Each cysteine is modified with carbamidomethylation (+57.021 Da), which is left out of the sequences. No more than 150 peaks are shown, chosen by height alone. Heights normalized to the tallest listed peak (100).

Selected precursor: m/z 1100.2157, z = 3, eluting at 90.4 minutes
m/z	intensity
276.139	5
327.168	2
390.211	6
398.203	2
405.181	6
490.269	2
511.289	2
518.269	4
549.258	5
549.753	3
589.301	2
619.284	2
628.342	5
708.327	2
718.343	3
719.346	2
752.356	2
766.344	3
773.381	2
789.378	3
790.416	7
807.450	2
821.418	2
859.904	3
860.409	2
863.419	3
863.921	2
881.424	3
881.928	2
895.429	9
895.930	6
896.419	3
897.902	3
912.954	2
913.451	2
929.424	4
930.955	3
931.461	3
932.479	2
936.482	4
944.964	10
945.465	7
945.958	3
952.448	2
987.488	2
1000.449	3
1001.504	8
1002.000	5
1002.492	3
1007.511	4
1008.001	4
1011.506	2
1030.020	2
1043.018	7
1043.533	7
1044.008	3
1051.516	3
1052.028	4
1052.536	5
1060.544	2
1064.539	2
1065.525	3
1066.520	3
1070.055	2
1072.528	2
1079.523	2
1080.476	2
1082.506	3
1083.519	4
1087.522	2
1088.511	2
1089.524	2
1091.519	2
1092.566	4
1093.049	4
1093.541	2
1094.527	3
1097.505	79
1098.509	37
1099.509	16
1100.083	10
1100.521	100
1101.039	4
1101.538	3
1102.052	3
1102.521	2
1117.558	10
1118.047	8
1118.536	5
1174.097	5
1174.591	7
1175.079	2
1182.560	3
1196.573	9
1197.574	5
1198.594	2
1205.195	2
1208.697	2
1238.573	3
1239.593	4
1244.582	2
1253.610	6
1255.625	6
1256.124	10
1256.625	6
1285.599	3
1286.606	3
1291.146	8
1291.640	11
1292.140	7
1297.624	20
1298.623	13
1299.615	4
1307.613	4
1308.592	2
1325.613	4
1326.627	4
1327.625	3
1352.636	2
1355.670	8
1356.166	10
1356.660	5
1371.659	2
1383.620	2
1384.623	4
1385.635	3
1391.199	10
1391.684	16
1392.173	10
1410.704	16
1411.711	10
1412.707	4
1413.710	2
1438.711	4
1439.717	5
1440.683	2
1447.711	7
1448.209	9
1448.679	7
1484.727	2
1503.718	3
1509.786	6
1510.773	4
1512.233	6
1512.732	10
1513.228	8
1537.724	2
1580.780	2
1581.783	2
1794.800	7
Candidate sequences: none found

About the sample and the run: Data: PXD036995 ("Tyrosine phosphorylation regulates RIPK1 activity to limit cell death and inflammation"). Species of origin: Homo sapiens. Sample conditions: strain: HEK293T; material: cells; genotype: overexpression of Flag-tagged human RIPK1; treatment: anti-Flag pull-down of Flag-RIPK1; extract: anti-Flag immunoprecipitate, in-gel tryptic digest. enzyme=trypsin. Which instrument and fragmentation? Orbitrap Fusion and HCD.